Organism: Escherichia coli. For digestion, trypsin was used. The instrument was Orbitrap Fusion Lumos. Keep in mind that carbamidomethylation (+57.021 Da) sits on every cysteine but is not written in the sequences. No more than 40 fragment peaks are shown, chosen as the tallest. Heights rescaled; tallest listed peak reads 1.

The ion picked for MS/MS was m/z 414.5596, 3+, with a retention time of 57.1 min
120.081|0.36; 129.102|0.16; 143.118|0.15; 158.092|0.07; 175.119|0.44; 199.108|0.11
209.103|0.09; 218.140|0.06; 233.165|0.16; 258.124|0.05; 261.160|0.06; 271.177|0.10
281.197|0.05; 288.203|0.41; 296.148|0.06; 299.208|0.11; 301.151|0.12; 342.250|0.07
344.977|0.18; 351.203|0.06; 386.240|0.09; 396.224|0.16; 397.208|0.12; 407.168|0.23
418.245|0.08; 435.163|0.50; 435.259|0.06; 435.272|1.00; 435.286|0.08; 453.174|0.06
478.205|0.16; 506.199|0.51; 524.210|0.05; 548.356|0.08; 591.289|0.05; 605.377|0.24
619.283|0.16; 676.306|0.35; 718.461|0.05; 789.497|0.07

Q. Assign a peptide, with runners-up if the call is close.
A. EDAHALGIFLR (prob. 0.99)

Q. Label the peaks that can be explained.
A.
mz,ion
120.081,imm. F
158.092,y1-NH3
175.119,y1
209.103,internal-AH
218.140,y3²⁺
233.165,internal-IF-CO
261.160,internal-IF
271.177,y2-NH3
288.203,y2
418.245,y3-NH3
435.163,b4-H2O
435.272,y3
453.174,b4
506.199,b5-H2O
524.210,b5
548.356,y4
605.377,y5
619.283,b6-H2O
676.306,b7-H2O
718.461,y6
789.497,y7

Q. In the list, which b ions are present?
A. b4 and b5.

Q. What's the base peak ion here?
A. At m/z 435.272: y3, corresponding to the last 3 residues (FLR), charge 1+.